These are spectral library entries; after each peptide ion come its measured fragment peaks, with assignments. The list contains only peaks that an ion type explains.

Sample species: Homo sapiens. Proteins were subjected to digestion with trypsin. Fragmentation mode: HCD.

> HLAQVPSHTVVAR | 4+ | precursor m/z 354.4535
223.156  24 [a2]
225.097  32 [internal SH]
251.151  65 [b2]
304.177  49 [b3-H2O]
322.187  35 [b3]
332.698  43 [y6-H2O(2+)]
341.706  27 [y6(2+)]
376.211  27 [y7-H2O(2+)]
433.748  31 [y8(2+)]
444.287  27 [y4]
450.243  64 [b4]
545.341  100 [y5]
Match confidence: 0.99